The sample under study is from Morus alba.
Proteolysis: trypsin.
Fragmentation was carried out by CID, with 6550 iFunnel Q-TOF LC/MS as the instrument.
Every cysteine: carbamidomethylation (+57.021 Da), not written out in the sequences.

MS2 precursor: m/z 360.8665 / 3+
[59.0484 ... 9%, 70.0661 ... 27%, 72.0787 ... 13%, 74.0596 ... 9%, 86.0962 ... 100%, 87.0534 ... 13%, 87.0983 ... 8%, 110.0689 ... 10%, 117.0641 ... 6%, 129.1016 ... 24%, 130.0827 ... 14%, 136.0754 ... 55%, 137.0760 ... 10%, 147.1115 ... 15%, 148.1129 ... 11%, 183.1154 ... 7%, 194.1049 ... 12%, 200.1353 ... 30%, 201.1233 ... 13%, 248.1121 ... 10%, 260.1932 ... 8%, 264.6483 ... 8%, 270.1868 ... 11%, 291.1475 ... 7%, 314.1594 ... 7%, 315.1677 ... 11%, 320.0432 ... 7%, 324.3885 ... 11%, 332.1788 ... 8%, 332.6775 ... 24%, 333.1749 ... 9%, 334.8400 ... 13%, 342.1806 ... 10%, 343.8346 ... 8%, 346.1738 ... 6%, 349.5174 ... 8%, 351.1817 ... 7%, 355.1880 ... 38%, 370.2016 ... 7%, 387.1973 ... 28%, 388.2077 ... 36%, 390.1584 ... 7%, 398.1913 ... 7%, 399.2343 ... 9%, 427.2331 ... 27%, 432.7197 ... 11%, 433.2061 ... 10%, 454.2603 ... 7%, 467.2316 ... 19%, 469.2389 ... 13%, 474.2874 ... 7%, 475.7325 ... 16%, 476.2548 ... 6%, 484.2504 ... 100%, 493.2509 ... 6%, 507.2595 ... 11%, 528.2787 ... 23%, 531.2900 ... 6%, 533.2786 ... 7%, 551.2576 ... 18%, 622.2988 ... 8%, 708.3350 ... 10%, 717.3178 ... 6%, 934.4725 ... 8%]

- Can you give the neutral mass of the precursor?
  Mass (neutral) 1079.578 Da, computed as (m/z − 1.00728) × 3.

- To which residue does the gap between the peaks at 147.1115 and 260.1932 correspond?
  Observed difference: 113.0817. Matching residue: leucine or isoleucine (L/I). Residue mass: 113.0841.

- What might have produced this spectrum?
  1. LNNQHDVLK (confidence 99%)

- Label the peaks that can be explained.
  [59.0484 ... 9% ?, 70.0661 ... 27% ?, 72.0787 ... 13% Imm-V, 74.0596 ... 9% y1(2+), 86.0962 ... 100% Imm-L/I, 87.0534 ... 13% Imm-N, 87.0983 ... 8% Imm-L/I 13C, 110.0689 ... 10% Imm-H, 117.0641 ... 6% ?, 129.1016 ... 24% y1-H2O, 130.0827 ... 14% ?, 136.0754 ... 55% ?, 137.0760 ... 10% ?, 147.1115 ... 15% y1, 148.1129 ... 11% ?, 183.1154 ... 7% ?, 194.1049 ... 12% ?, 200.1353 ... 30% a2, 201.1233 ... 13% ?, 248.1121 ... 10% ?, 260.1932 ... 8% y2, 264.6483 ... 8% ?, 270.1868 ... 11% ?, 291.1475 ... 7% ?, 314.1594 ... 7% ?, 315.1677 ... 11% ?, 320.0432 ... 7% ?, 324.3885 ... 11% ?, 332.1788 ... 8% ?, 332.6775 ... 24% ?, 333.1749 ... 9% ?, 334.8400 ... 13% ?, 342.1806 ... 10% b3, 343.8346 ... 8% ?, 346.1738 ... 6% ?, 349.5174 ... 8% ?, 351.1817 ... 7% ?, 355.1880 ... 38% precursor-NH3(3+), 370.2016 ... 7% y6(2+), 387.1973 ... 28% ?, 388.2077 ... 36% ?, 390.1584 ... 7% ?, 398.1913 ... 7% ?, 399.2343 ... 9% ?, 427.2331 ... 27% y7(2+), 432.7197 ... 11% ?, 433.2061 ... 10% ?, 454.2603 ... 7% ?, 467.2316 ... 19% ?, 469.2389 ... 13% ?, 474.2874 ... 7% y4, 475.7325 ... 16% y8-NH3(2+), 476.2548 ... 6% ?, 484.2504 ... 100% y8(2+), 493.2509 ... 6% ?, 507.2595 ... 11% ?, 528.2787 ... 23% ?, 531.2900 ... 6% ?, 533.2786 ... 7% ?, 551.2576 ... 18% ?, 622.2988 ... 8% ?, 708.3350 ... 10% ?, 717.3178 ... 6% ?, 934.4725 ... 8% b8]

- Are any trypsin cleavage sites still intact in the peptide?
  No missed sites.

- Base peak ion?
  For m/z 484.2504, the assignment is y8(2+): the last 8 residues (NNQHDVLK), charge 2+.

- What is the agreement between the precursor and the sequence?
  The m/z calculates to 360.8647, so the error is +4.9 ppm.